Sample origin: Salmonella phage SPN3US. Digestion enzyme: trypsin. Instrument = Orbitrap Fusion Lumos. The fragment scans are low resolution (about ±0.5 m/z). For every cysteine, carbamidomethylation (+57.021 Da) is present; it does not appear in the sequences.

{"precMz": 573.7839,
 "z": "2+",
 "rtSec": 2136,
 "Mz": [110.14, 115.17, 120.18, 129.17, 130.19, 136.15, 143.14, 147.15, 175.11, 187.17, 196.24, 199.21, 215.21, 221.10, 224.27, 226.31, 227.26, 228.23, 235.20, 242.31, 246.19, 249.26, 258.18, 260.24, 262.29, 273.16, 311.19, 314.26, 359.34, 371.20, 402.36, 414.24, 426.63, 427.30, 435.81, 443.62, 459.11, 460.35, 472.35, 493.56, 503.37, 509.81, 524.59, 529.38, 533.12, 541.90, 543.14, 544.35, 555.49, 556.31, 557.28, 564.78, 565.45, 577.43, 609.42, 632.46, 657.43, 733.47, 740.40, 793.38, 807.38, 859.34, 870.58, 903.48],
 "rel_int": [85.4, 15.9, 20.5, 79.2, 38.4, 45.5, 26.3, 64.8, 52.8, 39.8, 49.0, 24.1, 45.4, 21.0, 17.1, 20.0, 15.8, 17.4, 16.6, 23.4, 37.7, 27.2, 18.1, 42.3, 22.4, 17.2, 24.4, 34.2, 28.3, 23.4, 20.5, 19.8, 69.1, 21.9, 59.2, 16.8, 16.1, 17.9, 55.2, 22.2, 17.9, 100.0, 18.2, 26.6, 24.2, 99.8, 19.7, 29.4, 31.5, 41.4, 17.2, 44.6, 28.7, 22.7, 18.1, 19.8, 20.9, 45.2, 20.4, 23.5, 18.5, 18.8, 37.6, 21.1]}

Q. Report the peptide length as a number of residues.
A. Number of residues: 10.

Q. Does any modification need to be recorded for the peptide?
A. No, none to report.

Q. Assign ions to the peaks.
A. 147.15 is y1 +K, 246.19 is y2 +V, 472.35 is y4 +PE, 609.42 is y5 +H, 740.40 is y6 +M, 903.48 is y7 +Y, 143.14 is b2 +AA, 129.17 is y1-H2O, 228.23 is y2-H2O, 657.43 is b6-H2O, 115.17 is a2, 564.78 is prec-H2O^2, 110.14 is imm H, 136.15 is imm Y

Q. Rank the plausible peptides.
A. AATYMHPEVK - very strong, 99%

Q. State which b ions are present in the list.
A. b2.

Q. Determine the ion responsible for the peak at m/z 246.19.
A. The peak at m/z 246.19 is y2: the last 2 residues (VK), charge 1+.

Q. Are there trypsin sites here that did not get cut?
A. No, none.